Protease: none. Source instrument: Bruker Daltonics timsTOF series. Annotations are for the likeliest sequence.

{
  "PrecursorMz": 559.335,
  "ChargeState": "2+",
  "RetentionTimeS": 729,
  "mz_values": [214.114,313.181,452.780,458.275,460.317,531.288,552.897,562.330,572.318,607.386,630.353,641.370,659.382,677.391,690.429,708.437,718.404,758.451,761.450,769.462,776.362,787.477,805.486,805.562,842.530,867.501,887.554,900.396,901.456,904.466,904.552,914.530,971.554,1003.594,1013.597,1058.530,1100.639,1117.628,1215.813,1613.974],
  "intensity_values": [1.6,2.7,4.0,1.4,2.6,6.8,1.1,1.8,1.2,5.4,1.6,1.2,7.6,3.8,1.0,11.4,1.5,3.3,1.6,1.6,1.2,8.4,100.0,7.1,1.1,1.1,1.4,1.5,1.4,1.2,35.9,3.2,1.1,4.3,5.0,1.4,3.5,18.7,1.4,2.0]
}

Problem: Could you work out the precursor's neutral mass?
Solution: 1116.655 Da, calculated as (m/z − 1.00728) × 2.

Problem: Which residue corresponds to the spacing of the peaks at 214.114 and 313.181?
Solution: A gap of 99.067 fits valine (V), residue mass 99.068.

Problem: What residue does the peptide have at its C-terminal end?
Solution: Lysine, symbol K.

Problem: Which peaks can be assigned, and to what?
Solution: {"y4": 460.32, "y5 +F": 607.39, "y6 +T": 708.44, "y7 +P": 805.49, "y8 +V": 904.55, "y8^2": 452.78, "b2 +NV": 214.11, "b3 +V": 313.18, "b9": 971.55, "y6-H2O": 690.43, "y7-H2O": 787.48, "internal PTFGK": 531.29, "internal PTFGKK": 659.38}

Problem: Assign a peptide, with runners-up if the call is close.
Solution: NVVPTFGKKK, near certain, 99%

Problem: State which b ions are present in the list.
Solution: b2, b3 and b9.

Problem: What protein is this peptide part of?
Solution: Ubiquitin-like FUBI-ribosomal protein eS30 fusion protein (FAU, P62861), residues 118 to 127.

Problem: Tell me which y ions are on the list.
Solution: y4, y5, y6, y7 and y8.